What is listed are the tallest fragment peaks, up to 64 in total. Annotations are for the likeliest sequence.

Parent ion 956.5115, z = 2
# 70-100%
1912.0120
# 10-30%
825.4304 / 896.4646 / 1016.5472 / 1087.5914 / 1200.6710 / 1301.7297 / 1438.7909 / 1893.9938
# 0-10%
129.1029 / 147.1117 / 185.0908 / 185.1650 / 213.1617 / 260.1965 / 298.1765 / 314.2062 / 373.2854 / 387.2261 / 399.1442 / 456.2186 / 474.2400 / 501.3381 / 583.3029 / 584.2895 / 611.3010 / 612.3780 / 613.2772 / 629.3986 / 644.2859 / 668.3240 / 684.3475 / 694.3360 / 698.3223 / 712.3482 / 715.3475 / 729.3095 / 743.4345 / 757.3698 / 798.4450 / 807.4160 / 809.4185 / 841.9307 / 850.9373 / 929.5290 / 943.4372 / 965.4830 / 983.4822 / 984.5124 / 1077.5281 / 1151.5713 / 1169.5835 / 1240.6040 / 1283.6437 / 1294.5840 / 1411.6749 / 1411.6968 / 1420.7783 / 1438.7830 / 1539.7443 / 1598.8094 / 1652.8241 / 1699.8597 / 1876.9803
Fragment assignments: {"y1 +K": 147.1117, "y2 +L": 260.1965, "y3 +L": 373.2854, "y4 +Q": 501.3381, "y5 +Q": 629.3986, "y6 +N": 743.4345, "y7 +W": 929.5290, "y8 +S": 1016.5472, "y9 +A": 1087.5914, "y10 +L": 1200.6710, "y11 +T": 1301.7297, "y12 +H": 1438.7830, "y13 +C(+57.02)": 1598.8094, "y14 +T": 1699.8597, "b2 +VI": 213.1617, "b3 +T": 314.2062, "b4 +C(+57.02)": 474.2400, "b5 +H": 611.3010, "b6 +T": 712.3482, "b7 +L": 825.4304, "b8 +A": 896.4646, "b9 +S": 983.4822, "b10 +W": 1169.5835, "b11 +N": 1283.6437, "b12 +Q": 1411.6749, "b13 +Q": 1539.7443, "b14 +L": 1652.8241, "y1-H2O": 129.1029, "y5-NH3": 612.3780, "y12-H2O": 1420.7783, "y14-NH3(2+)": 841.9307, "b4-H2O": 456.2186, "b6-H2O": 694.3360, "b7-H2O": 807.4160, "b9-H2O": 965.4830, "b10-H2O": 1151.5713, "a2": 185.1650, "a5": 583.3029, "a6": 684.3475, "precursor": 1912.0120, "int(TC(+57.02)H)": 399.1442}
Candidate: VITC(+57.02)HTLASWNQQLLK [near certain]
PTMs: carbamidomethylation on C4
Molecular formula: C85H138N24O24S
Calculated mass: 1911.0037 Da
From protein: Thioredoxin H1-like isoform X1 (E6C27_scaffold174G00860, A0A5A7U8B7)
Residues: 7-22
Organism: Cucumis melo
Order not shown by the fragments: V1-I2

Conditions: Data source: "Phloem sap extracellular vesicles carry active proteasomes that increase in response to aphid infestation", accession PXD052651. The origin of the sample is Cucumis melo var. momordica. Protease: trypsin. The spectra were recorded on TripleTOF 5600.